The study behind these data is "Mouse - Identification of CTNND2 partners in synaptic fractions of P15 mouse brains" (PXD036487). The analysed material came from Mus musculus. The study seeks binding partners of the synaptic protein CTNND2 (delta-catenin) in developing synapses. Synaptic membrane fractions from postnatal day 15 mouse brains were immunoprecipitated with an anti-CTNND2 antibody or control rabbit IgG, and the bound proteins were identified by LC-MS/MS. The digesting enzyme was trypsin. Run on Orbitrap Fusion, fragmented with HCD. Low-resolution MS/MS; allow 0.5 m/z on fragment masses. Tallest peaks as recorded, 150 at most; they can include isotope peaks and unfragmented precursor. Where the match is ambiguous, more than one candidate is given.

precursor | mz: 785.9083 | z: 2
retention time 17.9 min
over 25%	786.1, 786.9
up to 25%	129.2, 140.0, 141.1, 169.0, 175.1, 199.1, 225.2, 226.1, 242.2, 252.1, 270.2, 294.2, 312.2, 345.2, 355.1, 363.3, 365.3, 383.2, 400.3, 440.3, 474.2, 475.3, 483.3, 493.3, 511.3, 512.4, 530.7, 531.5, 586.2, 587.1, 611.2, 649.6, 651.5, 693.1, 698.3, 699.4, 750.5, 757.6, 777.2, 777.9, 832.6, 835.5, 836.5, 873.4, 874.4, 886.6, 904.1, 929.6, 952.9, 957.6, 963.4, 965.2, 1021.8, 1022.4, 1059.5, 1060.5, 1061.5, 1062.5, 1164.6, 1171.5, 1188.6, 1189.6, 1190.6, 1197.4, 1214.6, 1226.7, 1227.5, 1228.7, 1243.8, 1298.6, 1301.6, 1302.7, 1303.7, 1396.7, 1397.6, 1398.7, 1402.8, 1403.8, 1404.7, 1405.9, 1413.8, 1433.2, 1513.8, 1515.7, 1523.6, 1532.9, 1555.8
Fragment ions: y1+ +R = 175.1, y3+ +AV = 345.2, y4+ +E = 474.2, y5+ +H = 611.2, y6+ +S = 698.3, y7+ +H = 835.5, y8+ +Q = 963.4, y9+ +P = 1060.5, y9++ = 530.7, y10+ +Q = 1188.6, y11+ +I = 1301.6, y11++ = 651.5, y12+ +T = 1402.8, y13++ +P = 750.5, b2+ +AP = 169.0, b3+ +T = 270.2, b4+ +I = 383.2, b5+ +Q = 511.3, b8+ +PQH = 873.4, b11+ +SHE = 1226.7, b12++ +A = 649.6, b13+ +V = 1396.7, y10-NH3+ = 1171.5, y12-H2O++ = 693.1, b3-H2O+ = 252.1, b4-H2O+ = 365.3, b5-H2O+ = 493.3, a2+ = 141.1, a3+ = 242.2, a4+ = 355.1, a5+ = 483.3, precursor-H2O++ = 777.2, b5+ M+1 = 512.4, y7+ M+1 = 836.5, y9+ M+1 = 1061.5, y10+ M+1 = 1189.6, y11+ M+1 = 1302.7, b13+ M+1 = 1397.6, y12+ M+1 = 1403.8
Candidate sequences:
#1 APTIQPQHSHEAVR | very high
Modified residues: none
Formula: C67H107N23O21
Monoisotopic mass: 1569.8012 Da
Share of listed intensity explained: 38%
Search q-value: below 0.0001
From protein: Protein FAM131B (Fam131b, Q3TY60)
Protein positions: 94-107
Protein's organism: Mus musculus
Neutral mass: 1569.802 Da
Order not fixed by the main ion series: none